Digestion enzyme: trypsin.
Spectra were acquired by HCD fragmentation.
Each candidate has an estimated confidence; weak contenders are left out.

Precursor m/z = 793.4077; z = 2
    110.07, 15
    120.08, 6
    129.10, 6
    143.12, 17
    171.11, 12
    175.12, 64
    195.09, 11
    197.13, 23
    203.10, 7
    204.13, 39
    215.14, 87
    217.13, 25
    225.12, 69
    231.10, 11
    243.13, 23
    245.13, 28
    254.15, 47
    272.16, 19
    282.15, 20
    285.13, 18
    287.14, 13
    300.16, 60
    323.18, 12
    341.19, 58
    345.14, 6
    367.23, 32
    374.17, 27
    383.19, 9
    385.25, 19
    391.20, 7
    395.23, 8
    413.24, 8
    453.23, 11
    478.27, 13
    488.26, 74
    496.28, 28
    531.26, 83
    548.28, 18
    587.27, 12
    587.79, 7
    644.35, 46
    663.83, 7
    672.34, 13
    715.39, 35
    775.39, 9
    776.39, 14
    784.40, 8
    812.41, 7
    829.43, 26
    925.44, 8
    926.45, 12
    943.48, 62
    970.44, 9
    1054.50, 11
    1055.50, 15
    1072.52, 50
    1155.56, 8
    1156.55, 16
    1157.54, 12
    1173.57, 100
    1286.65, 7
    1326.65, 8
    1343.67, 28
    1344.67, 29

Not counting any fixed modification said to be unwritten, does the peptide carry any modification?
Nope.

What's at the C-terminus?
Lysine (K)

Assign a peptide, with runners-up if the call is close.
ELGLTENNAGVFHGK (prob. 99%)

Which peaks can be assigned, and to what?
204.13: y(2) +GK; 341.19: y(3) +H; 488.26: y(4) +F; 644.35: y(6) +GV; 715.39: y(7) +A; 829.43: y(8) +N; 943.48: y(9) +N; 1072.52: y(10) +E; 1173.57: y(11) +T; 1286.65: y(12) +L; 1343.67: y(13) +G; 672.34: y(13)++; 243.13: b(2) +EL; 300.16: b(3) +G; 413.24: b(4) +L; 129.10: y(1)-H2O; 323.18: y(3)-H2O; 812.41: y(8)-NH3; 926.45: y(9)-NH3; 1054.50: y(10)-H2O; 1055.50: y(10)-NH3; 1155.56: y(11)-H2O; 1326.65: y(13)-NH3; 663.83: y(13)-NH3++; 225.12: b(2)-H2O; 282.15: b(3)-H2O; 395.23: b(4)-H2O; 496.28: b(5)-H2O; 215.14: a(2); 272.16: a(3); 385.25: a(4); 784.40: prec-H2O++; 143.12: internal-LG-CO; 171.11: internal-LG; 195.09: internal-HG; 203.10: internal-TE-CO; 231.10: internal-TE; 285.13: internal-FH; 345.14: internal-TEN; 110.07: imm H; 120.08: imm F; 1344.67: y(13) isotope

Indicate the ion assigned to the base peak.
For m/z 1173.57, the assignment is y(11): the last 11 residues (TENNAGVFHGK), charge 1+.

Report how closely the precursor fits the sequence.
Calculated m/z: 793.4021; error: +7.1 ppm.

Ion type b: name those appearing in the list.
b2, b3 and b4.

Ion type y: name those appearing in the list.
y2, y3, y4, y6, y7, y8, y9, y10, y11, y12 and y13.